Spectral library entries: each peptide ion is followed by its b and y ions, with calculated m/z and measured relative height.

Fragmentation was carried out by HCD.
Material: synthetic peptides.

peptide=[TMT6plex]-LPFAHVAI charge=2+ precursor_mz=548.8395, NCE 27
  m/z = 203.139 rel = 1 label = y2
  m/z = 302.207 rel = 2 label = y3
  m/z = 343.254 rel = 2 label = b1
  m/z = 398.239 rel = 100 label = b5++
  m/z = 439.266 rel = 2 label = y4
  m/z = 447.774 rel = 63 label = b6++
  m/z = 483.292 rel = 47 label = b7++
  m/z = 587.375 rel = 1 label = b3
  m/z = 658.413 rel = 16 label = b4
  m/z = 795.471 rel = 5 label = b5

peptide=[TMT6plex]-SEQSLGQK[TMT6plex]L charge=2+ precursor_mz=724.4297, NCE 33
  m/z = 317.202 rel = 31 label = b1
  m/z = 446.245 rel = 51 label = b2
  m/z = 489.360 rel = 32 label = y2
  m/z = 574.303 rel = 37 label = b3
  m/z = 617.418 rel = 12 label = y3
  m/z = 658.882 rel = 100 label = b8++
  m/z = 661.335 rel = 34 label = b4
  m/z = 674.440 rel = 61 label = y4
  m/z = 774.419 rel = 36 label = b5
  m/z = 787.524 rel = 24 label = y5
  m/z = 831.441 rel = 13 label = b6
  m/z = 874.556 rel = 31 label = y6
  m/z = 959.500 rel = 16 label = b7
  m/z = 1002.615 rel = 20 label = y7
  m/z = 1131.657 rel = 17 label = y8

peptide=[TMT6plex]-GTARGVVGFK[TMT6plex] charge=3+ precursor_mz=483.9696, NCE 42
  m/z = 262.176 rel = 3 label = y2++
  m/z = 287.192 rel = 10 label = b1
  m/z = 308.192 rel = 34 label = b4++
  m/z = 336.703 rel = 13 label = b5++
  m/z = 376.276 rel = 70 label = y1
  m/z = 386.237 rel = 8 label = b6++
  m/z = 388.239 rel = 22 label = b2
  m/z = 435.772 rel = 4 label = b7++
  m/z = 459.276 rel = 28 label = b3
  m/z = 464.282 rel = 10 label = b8++
  m/z = 523.344 rel = 24 label = y2
  m/z = 531.835 rel = 4 label = y8++
  m/z = 537.817 rel = 6 label = b9++
  m/z = 580.366 rel = 100 label = y3
  m/z = 582.359 rel = 5 label = y9++
  m/z = 615.378 rel = 2 label = b4
  m/z = 679.434 rel = 36 label = y4
  m/z = 771.467 rel = 2 label = b6
  m/z = 778.502 rel = 3 label = y5
  m/z = 835.524 rel = 11 label = y6
  m/z = 870.536 rel = 1 label = b7
  m/z = 927.557 rel = 2 label = b8
  m/z = 1074.626 rel = 3 label = b9

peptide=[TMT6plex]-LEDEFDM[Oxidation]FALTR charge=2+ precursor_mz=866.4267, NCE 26
  m/z = 175.119 rel = 22 label = y1
  m/z = 276.167 rel = 5 label = y2
  m/z = 343.254 rel = 32 label = b1
  m/z = 389.251 rel = 4 label = y3
  m/z = 460.288 rel = 3 label = y4
  m/z = 472.297 rel = 28 label = b2
  m/z = 587.324 rel = 90 label = b3
  m/z = 607.356 rel = 7 label = y5
  m/z = 716.366 rel = 18 label = b4
  m/z = 754.392 rel = 77 label = y6
  m/z = 863.435 rel = 9 label = b5
  m/z = 869.419 rel = 4 label = y7
  m/z = 978.462 rel = 100 label = b6
  m/z = 1016.487 rel = 16 label = y8
  m/z = 1125.497 rel = 11 label = b7
  m/z = 1145.530 rel = 57 label = y9
  m/z = 1260.557 rel = 16 label = y10
  m/z = 1272.566 rel = 8 label = b8
  m/z = 1343.603 rel = 10 label = b9
  m/z = 1389.599 rel = 20 label = y11
  m/z = 1456.687 rel = 9 label = b10
  m/z = 1557.734 rel = 10 label = b11

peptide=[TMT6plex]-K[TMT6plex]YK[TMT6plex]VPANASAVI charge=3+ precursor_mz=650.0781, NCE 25
  m/z = 132.102 rel = 17 label = y1
  m/z = 231.170 rel = 50 label = y2
  m/z = 603.913 rel = 28 label = b4++
  m/z = 780.497 rel = 11 label = b8++
  m/z = 824.013 rel = 22 label = b9++
  m/z = 859.532 rel = 100 label = b10++
  m/z = 909.066 rel = 28 label = b11++

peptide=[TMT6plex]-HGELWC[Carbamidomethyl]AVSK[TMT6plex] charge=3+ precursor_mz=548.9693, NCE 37
  m/z = 277.150 rel = 9 label = b3++
  m/z = 333.692 rel = 15 label = b4++
  m/z = 367.229 rel = 8 label = b1
  m/z = 376.276 rel = 23 label = y1
  m/z = 397.226 rel = 1 label = y5++
  m/z = 424.251 rel = 4 label = b2
  m/z = 426.732 rel = 12 label = b5++
  m/z = 463.308 rel = 100 label = y2
  m/z = 506.747 rel = 21 label = b6++
  m/z = 542.266 rel = 5 label = b7++
  m/z = 553.293 rel = 55 label = b3
  m/z = 562.376 rel = 49 label = y3
  m/z = 633.413 rel = 43 label = y4
  m/z = 666.377 rel = 67 label = b4
  m/z = 793.444 rel = 24 label = y5
  m/z = 852.457 rel = 19 label = b5
  m/z = 979.523 rel = 1 label = y6
  m/z = 1012.487 rel = 3 label = b6
  m/z = 1083.524 rel = 3 label = b7

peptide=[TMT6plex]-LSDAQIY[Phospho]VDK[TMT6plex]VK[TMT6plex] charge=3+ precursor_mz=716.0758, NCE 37
  m/z = 343.254 rel = 64 label = b1
  m/z = 376.276 rel = 86 label = y1
  m/z = 416.805 rel = 100 label = y3++
  m/z = 430.286 rel = 13 label = b2
  m/z = 474.318 rel = 13 label = y4++
  m/z = 475.344 rel = 24 label = y2
  m/z = 523.852 rel = 6 label = y5++
  m/z = 545.313 rel = 65 label = b3
  m/z = 616.350 rel = 14 label = b4
  m/z = 645.367 rel = 15 label = y6++
  m/z = 701.909 rel = 9 label = y7++
  m/z = 744.409 rel = 36 label = b5
  m/z = 801.457 rel = 28 label = y9++
  m/z = 832.602 rel = 11 label = y3
  m/z = 836.442 rel = 13 label = b10++
  m/z = 857.493 rel = 14 label = b6
  m/z = 858.971 rel = 7 label = y10++
  m/z = 885.976 rel = 9 label = b11++
  m/z = 902.487 rel = 14 label = y11++
  m/z = 1046.697 rel = 6 label = y5
  m/z = 1314.618 rel = 13 label = b9

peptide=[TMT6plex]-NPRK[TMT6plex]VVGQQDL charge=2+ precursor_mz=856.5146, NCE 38
  m/z = 132.102 rel = 2 label = y1
  m/z = 247.129 rel = 2 label = y2
  m/z = 344.213 rel = 24 label = b1
  m/z = 375.187 rel = 3 label = y3
  m/z = 527.350 rel = 10 label = b5++
  m/z = 576.885 rel = 15 label = b6++
  m/z = 597.367 rel = 5 label = b3
  m/z = 605.395 rel = 10 label = b7++
  m/z = 669.424 rel = 17 label = b8++
  m/z = 684.912 rel = 11 label = y10++
  m/z = 733.454 rel = 20 label = b9++
  m/z = 790.967 rel = 100 label = b10++
  m/z = 1053.693 rel = 3 label = b5
  m/z = 1115.662 rel = 3 label = y8
  m/z = 1209.783 rel = 4 label = b7
  m/z = 1337.842 rel = 3 label = b8
  m/z = 1368.816 rel = 7 label = y10

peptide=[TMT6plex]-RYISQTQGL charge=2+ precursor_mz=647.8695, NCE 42
  m/z = 132.102 rel = 100 label = y1
  m/z = 189.123 rel = 58 label = y2
  m/z = 317.182 rel = 7 label = y3
  m/z = 375.229 rel = 48 label = b4++
  m/z = 386.271 rel = 77 label = b1
  m/z = 439.258 rel = 95 label = b5++
  m/z = 489.782 rel = 67 label = b6++
  m/z = 549.335 rel = 31 label = b2
  m/z = 553.811 rel = 39 label = b7++
  m/z = 582.322 rel = 26 label = b8++
  m/z = 662.419 rel = 21 label = b3
  m/z = 749.451 rel = 60 label = b4
  m/z = 877.509 rel = 53 label = b5
  m/z = 978.557 rel = 26 label = b6
  m/z = 1106.616 rel = 10 label = b7

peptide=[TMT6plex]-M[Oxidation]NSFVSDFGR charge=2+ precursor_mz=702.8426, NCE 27
  m/z = 175.119 rel = 7 label = y1
  m/z = 232.140 rel = 2 label = y2
  m/z = 377.206 rel = 4 label = b1
  m/z = 379.209 rel = 100 label = y3
  m/z = 491.249 rel = 1 label = b2
  m/z = 494.236 rel = 2 label = y4
  m/z = 578.281 rel = 1 label = b3
  m/z = 581.268 rel = 2 label = y5
  m/z = 680.336 rel = 2 label = y6
  m/z = 725.349 rel = 4 label = b4
  m/z = 824.417 rel = 5 label = b5
  m/z = 827.405 rel = 2 label = y7
  m/z = 911.449 rel = 2 label = b6
  m/z = 914.437 rel = 2 label = y8
  m/z = 1026.476 rel = 22 label = b7
  m/z = 1028.480 rel = 9 label = y9

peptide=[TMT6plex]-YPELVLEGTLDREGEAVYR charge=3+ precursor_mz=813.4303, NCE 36
  m/z = 175.119 rel = 38 label = y1
  m/z = 338.182 rel = 4 label = y2
  m/z = 393.234 rel = 53 label = b1
  m/z = 437.251 rel = 2 label = y3
  m/z = 490.251 rel = 39 label = y8++
  m/z = 508.288 rel = 17 label = y4
  m/z = 547.765 rel = 2 label = y9++
  m/z = 619.329 rel = 18 label = b3
  m/z = 637.330 rel = 2 label = y5
  m/z = 683.341 rel = 34 label = y12++
  m/z = 694.352 rel = 16 label = y6
  m/z = 732.413 rel = 26 label = b4
  m/z = 747.863 rel = 4 label = y13++
  m/z = 804.405 rel = 9 label = y14++
  m/z = 808.448 rel = 6 label = b12++
  m/z = 823.394 rel = 12 label = y7
  m/z = 831.481 rel = 27 label = b5
  m/z = 853.939 rel = 5 label = y15++
  m/z = 872.970 rel = 3 label = b13++
  m/z = 910.481 rel = 15 label = y16++
  m/z = 944.565 rel = 11 label = b6
  m/z = 966.002 rel = 16 label = b15++
  m/z = 975.002 rel = 5 label = y17++
  m/z = 979.496 rel = 8 label = y8
  m/z = 1001.520 rel = 19 label = b16++
  m/z = 1023.529 rel = 100 label = y18++
  m/z = 1051.054 rel = 14 label = b17++
  m/z = 1073.608 rel = 14 label = b7
  m/z = 1130.630 rel = 3 label = b8
  m/z = 1132.586 rel = 13 label = b18++
  m/z = 1459.788 rel = 7 label = b11

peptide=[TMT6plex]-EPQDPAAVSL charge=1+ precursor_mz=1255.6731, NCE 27
  m/z = 359.213 rel = 13 label = b1
  m/z = 557.329 rel = 5 label = y6
  m/z = 584.324 rel = 5 label = b3
  m/z = 699.351 rel = 100 label = b4
  m/z = 796.404 rel = 1 label = b5
  m/z = 867.441 rel = 7 label = b6
  m/z = 897.468 rel = 22 label = y9
  m/z = 938.478 rel = 14 label = b7
  m/z = 1037.547 rel = 25 label = b8
  m/z = 1124.578 rel = 6 label = b9